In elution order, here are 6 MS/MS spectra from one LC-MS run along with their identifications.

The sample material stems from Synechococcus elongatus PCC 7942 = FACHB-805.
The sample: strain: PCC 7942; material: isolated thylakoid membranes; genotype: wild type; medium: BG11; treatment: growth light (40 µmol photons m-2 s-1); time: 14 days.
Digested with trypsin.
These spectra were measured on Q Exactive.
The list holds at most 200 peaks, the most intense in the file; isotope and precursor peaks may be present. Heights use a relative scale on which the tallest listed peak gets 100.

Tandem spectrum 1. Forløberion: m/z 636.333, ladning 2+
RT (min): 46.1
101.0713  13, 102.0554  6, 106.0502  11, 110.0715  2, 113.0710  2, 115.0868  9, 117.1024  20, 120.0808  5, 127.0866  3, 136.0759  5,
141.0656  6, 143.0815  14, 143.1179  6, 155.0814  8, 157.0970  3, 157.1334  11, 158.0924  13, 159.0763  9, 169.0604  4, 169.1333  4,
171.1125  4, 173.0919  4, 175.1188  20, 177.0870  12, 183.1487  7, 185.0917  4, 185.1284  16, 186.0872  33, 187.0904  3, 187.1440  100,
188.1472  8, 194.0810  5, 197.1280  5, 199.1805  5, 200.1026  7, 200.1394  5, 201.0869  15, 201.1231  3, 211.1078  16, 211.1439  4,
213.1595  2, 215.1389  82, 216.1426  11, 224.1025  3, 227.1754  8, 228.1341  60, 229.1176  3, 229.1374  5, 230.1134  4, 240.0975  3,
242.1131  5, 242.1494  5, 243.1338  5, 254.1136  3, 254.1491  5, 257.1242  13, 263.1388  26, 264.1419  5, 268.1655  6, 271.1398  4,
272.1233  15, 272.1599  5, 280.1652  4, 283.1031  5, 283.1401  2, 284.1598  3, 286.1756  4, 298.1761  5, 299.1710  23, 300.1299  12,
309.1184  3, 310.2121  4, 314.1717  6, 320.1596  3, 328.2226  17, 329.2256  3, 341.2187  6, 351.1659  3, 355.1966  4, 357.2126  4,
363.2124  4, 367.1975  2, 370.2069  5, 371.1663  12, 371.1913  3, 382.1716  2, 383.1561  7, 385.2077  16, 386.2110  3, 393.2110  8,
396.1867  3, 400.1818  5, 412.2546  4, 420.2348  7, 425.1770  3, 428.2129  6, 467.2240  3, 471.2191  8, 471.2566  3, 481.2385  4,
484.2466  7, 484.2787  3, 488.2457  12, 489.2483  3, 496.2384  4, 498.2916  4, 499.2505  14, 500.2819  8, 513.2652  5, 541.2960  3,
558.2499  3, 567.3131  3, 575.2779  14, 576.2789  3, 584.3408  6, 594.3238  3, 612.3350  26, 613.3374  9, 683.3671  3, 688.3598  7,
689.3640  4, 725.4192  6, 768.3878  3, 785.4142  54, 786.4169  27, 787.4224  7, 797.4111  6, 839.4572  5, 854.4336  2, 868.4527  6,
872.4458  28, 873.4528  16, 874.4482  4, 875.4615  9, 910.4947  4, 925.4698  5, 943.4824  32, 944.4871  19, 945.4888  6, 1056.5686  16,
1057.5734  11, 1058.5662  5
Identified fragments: 106.0502 y1 +S, 177.0870 y2 +A, 228.1341 b2 +VQ, 299.1710 b3 +A, 370.2069 b4 +A, 499.2505 b5 +E, 612.3350 b6 +I, 725.4192 b7 +I, 839.4572 b8 +N, 910.4947 b9 +A, 159.0763 y2-H2O, 230.1134 y3-H2O, 211.1078 b2-NH3, 481.2385 b5-H2O, 594.3238 b6-H2O, 200.1394 a2, 471.2566 a5, 584.3408 a6, 101.0713 immonium Q, 102.0554 immonium E, 229.1374 b2+i, 613.3374 b6+i
Suggested sequence: VQAAEIINANAAS (0.99)
Bonds covered: 10 of 12; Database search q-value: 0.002; From protein: Allophycocyanin, beta subunit (apcF, O50209); Termini: one end was not made by the enzyme

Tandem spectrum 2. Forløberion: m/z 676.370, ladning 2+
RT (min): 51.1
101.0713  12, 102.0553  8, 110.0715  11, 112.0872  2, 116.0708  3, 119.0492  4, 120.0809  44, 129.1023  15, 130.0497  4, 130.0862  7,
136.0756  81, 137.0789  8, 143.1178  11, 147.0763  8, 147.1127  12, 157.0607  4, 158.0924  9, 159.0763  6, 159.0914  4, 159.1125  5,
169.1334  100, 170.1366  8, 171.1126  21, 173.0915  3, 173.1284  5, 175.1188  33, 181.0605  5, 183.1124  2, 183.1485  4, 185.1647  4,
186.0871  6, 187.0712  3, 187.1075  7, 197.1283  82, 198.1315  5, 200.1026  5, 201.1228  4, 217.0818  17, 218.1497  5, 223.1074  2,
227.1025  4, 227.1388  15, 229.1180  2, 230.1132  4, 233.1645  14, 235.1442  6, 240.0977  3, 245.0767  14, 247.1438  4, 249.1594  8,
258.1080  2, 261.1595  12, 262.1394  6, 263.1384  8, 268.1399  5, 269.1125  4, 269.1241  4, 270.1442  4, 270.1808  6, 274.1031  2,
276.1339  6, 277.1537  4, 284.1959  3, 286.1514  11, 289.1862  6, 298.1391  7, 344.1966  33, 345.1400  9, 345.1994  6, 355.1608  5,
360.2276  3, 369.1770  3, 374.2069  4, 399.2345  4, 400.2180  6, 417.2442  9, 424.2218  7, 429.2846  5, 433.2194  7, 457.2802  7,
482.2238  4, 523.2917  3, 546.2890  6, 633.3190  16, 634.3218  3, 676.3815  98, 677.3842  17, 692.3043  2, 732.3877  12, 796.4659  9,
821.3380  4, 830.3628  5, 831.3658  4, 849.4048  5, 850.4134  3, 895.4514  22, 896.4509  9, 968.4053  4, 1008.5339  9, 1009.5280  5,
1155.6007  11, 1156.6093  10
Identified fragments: 147.1127 y1 +K, 218.1497 y2 +A, 289.1862 y3 +A, 417.2442 y4 +Q, 546.2890 y5 +E, 633.3190 y6 +S, 732.3877 y7 +V, 895.4514 y8 +Y, 1008.5339 y9 +I, 1155.6007 y10 +F, 197.1283 b2 +PV, 344.1966 b3 +F, 457.2802 b4 +I, 129.1023 y1-H2O, 130.0862 y1-NH3, 201.1228 y2-NH3, 399.2345 y4-H2O, 400.2180 y4-NH3, 169.1334 a2, 429.2846 a4, 159.1125 VS-CO internal, 187.1075 VS internal, 200.1026 QA internal, 217.0818 SE internal, 230.1132 EQ-CO internal, 233.1645 FI-CO internal, 235.1442 YV-CO internal, 240.0977 EQ-H2O internal, 247.1438 VF internal, 249.1594 IY-CO internal, 258.1080 EQ internal, 261.1595 FI internal, 263.1384 YV internal, 277.1537 IY internal, 345.1400 SEQ internal, 360.2276 VFI internal, 424.2218 FIY internal, 523.2917 VFIY internal, 101.0713 immonium Q, 102.0553 immonium E, 120.0809 immonium F, 136.0756 immonium Y, 137.0789 immonium Y+i, 170.1366 a2+i, 198.1315 b2+i, 345.1994 b3+i, 634.3218 y6+i, 896.4509 y8+i, 1156.6093 y10+i
Suggested sequence: PVFIYVSEQAAK (0.99)
Bonds covered: 10 of 11; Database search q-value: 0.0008; From protein: Protein SphX (sphX, P39665)

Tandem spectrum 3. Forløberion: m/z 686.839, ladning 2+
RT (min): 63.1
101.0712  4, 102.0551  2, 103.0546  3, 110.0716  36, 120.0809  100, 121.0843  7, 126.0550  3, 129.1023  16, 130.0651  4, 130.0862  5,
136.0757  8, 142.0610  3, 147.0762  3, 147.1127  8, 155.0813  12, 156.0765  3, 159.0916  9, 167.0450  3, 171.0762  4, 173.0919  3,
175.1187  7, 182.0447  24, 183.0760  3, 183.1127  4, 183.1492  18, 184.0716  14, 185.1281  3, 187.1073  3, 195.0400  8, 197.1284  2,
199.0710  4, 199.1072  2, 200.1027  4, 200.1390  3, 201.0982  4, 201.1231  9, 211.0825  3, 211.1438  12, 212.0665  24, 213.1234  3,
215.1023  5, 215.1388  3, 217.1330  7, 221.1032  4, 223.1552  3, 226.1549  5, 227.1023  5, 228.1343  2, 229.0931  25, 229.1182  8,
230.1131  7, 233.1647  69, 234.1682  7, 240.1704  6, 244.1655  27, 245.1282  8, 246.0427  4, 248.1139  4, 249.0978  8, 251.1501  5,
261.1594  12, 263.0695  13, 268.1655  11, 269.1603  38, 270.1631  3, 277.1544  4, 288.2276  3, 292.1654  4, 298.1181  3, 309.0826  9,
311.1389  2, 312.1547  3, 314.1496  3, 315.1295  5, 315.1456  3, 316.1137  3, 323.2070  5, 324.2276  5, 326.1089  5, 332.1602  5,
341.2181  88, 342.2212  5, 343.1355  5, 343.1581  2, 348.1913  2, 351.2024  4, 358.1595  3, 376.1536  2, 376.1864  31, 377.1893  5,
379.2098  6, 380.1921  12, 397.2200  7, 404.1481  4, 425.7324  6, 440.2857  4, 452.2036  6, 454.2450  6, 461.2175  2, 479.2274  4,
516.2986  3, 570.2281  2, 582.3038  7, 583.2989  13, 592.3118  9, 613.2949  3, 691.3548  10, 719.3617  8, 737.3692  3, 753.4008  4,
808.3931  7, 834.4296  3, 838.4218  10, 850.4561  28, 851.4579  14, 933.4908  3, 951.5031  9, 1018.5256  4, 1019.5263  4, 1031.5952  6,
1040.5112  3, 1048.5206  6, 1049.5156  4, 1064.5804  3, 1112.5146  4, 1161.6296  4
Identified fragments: 269.1603 y2 +HL, 397.2200 y3 +Q, 583.2989 y4 +W, 753.4008 y6 +GI, 850.4561 y7 +P, 425.7324 y7²⁺, 1112.5146 y9 +DM(+15.99), 261.1594 b2 +FI, 376.1864 b3 +D, 251.1501 y2-H2O, 379.2098 y3-H2O, 380.1921 y3-NH3, 933.4908 y8-CH4SO, 1048.5206 y9-CH4SO, 613.2949 b6-CH4SO, 233.1647 a2, 348.1913 a3, 268.1655 PGI internal, 376.1536 IDM(+15.99) internal, 452.2036 WQH internal, 454.2450 PGIW internal, 582.3038 PGIWQ internal, 719.3617 PGIWQH internal, 101.0712 immonium Q, 110.0716 immonium H, 120.0809 immonium F, 159.0916 immonium W, 121.0843 immonium F+i, 234.1682 a2+i, 270.1631 y2+i, 377.1893 b3+i, 851.4579 y7+i, 1049.5156 y9-CH4SO+i
Suggested sequence: FIDM(+15.99)PGIWQHL (0.99)
Bonds covered: 7 of 10; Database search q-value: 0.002; Termini: one end was not made by the enzyme

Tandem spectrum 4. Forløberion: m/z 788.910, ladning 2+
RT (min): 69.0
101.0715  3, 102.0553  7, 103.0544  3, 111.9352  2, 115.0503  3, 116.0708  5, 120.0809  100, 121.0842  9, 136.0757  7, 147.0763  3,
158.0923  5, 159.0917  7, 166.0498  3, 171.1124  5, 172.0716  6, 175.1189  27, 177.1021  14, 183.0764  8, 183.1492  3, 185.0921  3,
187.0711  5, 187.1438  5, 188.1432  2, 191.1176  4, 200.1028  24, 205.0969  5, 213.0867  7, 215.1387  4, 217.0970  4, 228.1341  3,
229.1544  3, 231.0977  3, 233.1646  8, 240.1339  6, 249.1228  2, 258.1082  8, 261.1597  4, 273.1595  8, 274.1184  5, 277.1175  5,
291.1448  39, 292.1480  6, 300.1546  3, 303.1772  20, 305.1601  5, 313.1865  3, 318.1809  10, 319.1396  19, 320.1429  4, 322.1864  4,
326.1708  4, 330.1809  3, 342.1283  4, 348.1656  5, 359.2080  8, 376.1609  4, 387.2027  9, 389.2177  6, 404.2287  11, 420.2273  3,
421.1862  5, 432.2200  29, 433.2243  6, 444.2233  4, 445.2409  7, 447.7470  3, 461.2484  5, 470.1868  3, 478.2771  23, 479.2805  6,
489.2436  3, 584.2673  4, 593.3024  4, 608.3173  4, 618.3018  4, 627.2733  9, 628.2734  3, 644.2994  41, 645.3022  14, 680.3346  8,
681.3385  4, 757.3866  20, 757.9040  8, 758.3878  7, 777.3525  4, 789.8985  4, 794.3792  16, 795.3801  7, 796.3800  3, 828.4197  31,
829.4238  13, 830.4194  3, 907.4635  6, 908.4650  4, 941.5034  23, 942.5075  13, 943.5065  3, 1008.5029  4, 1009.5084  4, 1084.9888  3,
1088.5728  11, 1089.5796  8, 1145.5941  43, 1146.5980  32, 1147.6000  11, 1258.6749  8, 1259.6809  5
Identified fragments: 175.1189 y1 +R, 303.1772 y2 +Q, 644.2994 y5 +PDE, 757.3866 y6 +L, 828.4197 y7 +A, 941.5034 y8 +L, 1088.5728 y9 +F, 1258.6749 y11 +IG, 115.0503 b2 +GG, 172.0716 b3 +G, 319.1396 b4 +F, 432.2200 b5 +I, 489.2436 b6 +G, 1145.5941 b12, 158.0923 y1-NH3, 627.2733 y5-NH3, 618.3018 b7-H2O, 291.1448 a4, 404.2287 a5, 461.2484 a6, 171.1124 IG internal, 177.1021 GF-CO internal, 185.0921 PD-CO internal, 205.0969 GF internal, 213.0867 PD internal, 233.1646 FI-CO internal, 258.1082 EQ internal, 261.1597 FI internal, 318.1809 GFI internal, 326.1708 LPD internal, 342.1283 PDE internal, 389.2177 GFLA internal, 470.1868 PDEQ internal, 101.0715 immonium Q, 102.0553 immonium E, 120.0809 immonium F, 121.0842 immonium F+i, 292.1480 a4+i, 320.1429 b4+i, 433.2243 b5+i, 628.2734 y5-NH3+i, 645.3022 y5+i, 758.3878 y6+i, 829.4238 y7+i, 942.5075 y8+i, 943.5065 y8+2i, 1089.5796 y9+i, 1146.5980 b12+i, 1147.6000 b12+2i, 1259.6809 y11+i
Suggested sequence: GGGFIGFLALPDEQR (0.99)
Bonds covered: 12 of 14; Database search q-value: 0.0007; From protein: Uncharacterized protein (Synpcc7942_0575, Q31QR2); Termini: one end was not made by the enzyme

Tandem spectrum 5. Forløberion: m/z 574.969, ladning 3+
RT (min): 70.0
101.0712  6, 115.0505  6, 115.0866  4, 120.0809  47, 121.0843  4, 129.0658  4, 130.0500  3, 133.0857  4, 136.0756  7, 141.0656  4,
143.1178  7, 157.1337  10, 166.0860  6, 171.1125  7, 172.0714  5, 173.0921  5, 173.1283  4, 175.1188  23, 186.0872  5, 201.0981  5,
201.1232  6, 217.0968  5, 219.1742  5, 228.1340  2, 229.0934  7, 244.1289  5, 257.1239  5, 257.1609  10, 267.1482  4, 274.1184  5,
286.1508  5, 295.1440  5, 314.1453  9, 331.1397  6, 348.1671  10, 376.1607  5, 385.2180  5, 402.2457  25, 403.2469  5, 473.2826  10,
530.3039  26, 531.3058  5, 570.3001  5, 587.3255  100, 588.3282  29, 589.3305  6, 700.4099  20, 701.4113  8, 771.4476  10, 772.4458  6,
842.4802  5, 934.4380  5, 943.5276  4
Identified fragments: 175.1188 y1 +R, 402.2457 y4 +GAV, 473.2826 y5 +A, 530.3039 y6 +G, 587.3255 y7 +G, 700.4099 y8 +L, 771.4476 y9 +A, 842.4802 y10 +A, 943.5276 y11 +T, 115.0505 b2 +GG, 172.0714 b3 +G, 229.0934 b4 +G, 376.1607 b5 +F, 257.1609 y2-NH3, 385.2180 y4-NH3, 570.3001 y7-NH3, 934.4380 b11-H2O, 201.0981 a4, 348.1671 a5, 101.0712 GA-CO internal, 129.0658 GA internal, 143.1178 GL-CO internal, 171.1125 GL internal, 173.0921 TA internal, 186.0872 GGA internal, 228.1340 LGG internal, 244.1289 TAA internal, 257.1239 GAGA internal, 267.1482 FF-CO internal, 295.1440 FF internal, 120.0809 immonium F, 121.0843 immonium F+i, 403.2469 y4+i, 531.3058 y6+i, 588.3282 y7+i, 589.3305 y7+2i, 701.4113 y8+i, 772.4458 y9+i
Suggested sequence: GGGGFFSGLTAALGGAGAVR (0.99)
Bonds covered: 13 of 19; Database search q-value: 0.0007; From protein: Phycobiliprotein ApcE (apcE, P28035); Termini: one end was not made by the enzyme

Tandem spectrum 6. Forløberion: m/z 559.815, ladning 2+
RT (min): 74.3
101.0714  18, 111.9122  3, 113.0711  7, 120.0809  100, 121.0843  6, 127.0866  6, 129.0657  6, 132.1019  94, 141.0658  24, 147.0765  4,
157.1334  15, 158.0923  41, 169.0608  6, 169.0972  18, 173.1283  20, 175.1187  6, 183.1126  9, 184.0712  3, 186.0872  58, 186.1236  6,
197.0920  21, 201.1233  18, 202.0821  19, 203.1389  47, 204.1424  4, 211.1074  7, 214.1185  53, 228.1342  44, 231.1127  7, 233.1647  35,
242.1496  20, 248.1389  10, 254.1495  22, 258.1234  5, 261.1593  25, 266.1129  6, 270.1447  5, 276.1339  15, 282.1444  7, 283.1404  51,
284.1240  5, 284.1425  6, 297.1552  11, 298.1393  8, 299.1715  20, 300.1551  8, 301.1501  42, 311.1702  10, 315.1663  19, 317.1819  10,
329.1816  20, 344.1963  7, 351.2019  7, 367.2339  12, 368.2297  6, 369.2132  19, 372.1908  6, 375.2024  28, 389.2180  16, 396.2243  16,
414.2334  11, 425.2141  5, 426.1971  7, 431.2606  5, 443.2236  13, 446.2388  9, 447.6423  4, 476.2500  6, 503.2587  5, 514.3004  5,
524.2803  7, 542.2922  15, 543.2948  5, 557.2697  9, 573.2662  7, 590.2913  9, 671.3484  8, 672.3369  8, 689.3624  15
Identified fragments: 132.1019 y1 +L, 203.1389 y2 +A, 317.1819 y3 +N, 214.1185 b2 +VN, 301.1501 b3 +S, 414.2334 b4 +L, 542.2922 b5 +Q, 689.3624 b6 +F, 299.1715 y3-H2O, 300.1551 y3-NH3, 197.0920 b2-NH3, 283.1404 b3-H2O, 284.1240 b3-NH3, 396.2243 b4-H2O, 524.2803 b5-H2O, 671.3484 b6-H2O, 672.3369 b6-NH3, 186.1236 a2, 514.3004 a5, 158.0923 NA-CO internal, 173.1283 SL-CO internal, 183.1126 SL-H2O internal, 184.0712 NS-H2O internal, 186.0872 NA internal, 201.1233 SL internal, 202.0821 NS internal, 228.1342 LN internal, 233.1647 FL-CO internal, 242.1496 LQ internal, 248.1389 QF-CO internal, 261.1593 FL internal, 276.1339 QF internal, 297.1552 NSL-H2O internal, 311.1702 SLQ-H2O internal, 315.1663 NSL internal, 329.1816 SLQ internal, 375.2024 FLN internal, 389.2180 LQF internal, 443.2236 NSLQ internal, 446.2388 FLNA internal, 476.2500 SLQF internal, 503.2587 QFLN internal, 101.0714 immonium Q, 120.0809 immonium F, 121.0843 immonium F+i, 204.1424 y2+i, 284.1425 b3-H2O+i, 543.2948 b5+i
Suggested sequence: VNSLQFLNAL (0.99)
Bonds covered: 8 of 9; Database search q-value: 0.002; From protein: SpoVT-AbrB domain-containing protein (Synpcc7942_2255, Q31KY4); Termini: one end was not made by the enzyme